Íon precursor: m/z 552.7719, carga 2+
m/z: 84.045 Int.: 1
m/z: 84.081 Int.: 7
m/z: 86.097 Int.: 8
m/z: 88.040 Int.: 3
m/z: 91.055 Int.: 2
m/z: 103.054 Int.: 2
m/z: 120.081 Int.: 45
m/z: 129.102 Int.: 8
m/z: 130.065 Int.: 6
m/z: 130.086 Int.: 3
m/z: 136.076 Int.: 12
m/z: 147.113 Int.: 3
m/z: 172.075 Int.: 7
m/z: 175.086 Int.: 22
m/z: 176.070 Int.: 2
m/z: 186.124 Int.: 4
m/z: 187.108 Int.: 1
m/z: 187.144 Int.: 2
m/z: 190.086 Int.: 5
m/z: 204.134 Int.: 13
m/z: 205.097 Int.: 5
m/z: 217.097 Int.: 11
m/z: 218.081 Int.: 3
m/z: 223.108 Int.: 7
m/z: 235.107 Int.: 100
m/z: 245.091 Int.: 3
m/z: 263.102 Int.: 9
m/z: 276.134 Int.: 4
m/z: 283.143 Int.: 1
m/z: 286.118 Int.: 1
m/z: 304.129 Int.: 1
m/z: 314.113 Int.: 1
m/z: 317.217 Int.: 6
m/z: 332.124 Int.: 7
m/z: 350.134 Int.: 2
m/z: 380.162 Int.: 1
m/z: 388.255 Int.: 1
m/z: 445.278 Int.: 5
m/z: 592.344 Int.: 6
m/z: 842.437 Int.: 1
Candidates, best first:
1) DFSYFGALGK, probability 99%
PTMs: none
Molecular formula: C53H73N11O15
Intensity explained: 77%
Bond coverage: 8 of 9
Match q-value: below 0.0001
Source protein: Redox-sensing transcriptional repressor Rex (rex, A0A0B6AQU4)
Location: 53-62
Organism: Priestia megaterium
Measured neutral mass: 1103.529 Da
Order not shown by the fragments: D1-F2
Peak identities: 147.113: y1, 204.134: y2, 317.217: y3, 388.255: y4, 445.278: y5, 592.344: y6, 842.437: y8, 263.102: b2, 350.134: b3, 129.102: y1-H2O, 130.086: y1-NH3, 186.124: y2-H2O, 187.108: y2-NH3, 245.091: b2-H2O, 332.124: b3-H2O, 88.040: a1, 235.107: a2, 205.097: FG internal, 276.134: FGA internal, 84.081: imm K-NH3, 86.097: imm L/I, 120.081: imm F, 136.076: imm Y

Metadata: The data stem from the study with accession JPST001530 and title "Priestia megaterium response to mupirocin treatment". The material is from Priestia megaterium NBRC 15308 = ATCC 14581. Recorded for this sample: strain: NBRC 15308 (ATCC 14581). Proteins were cut into peptides with trypsin. These spectra were measured on Q Exactive.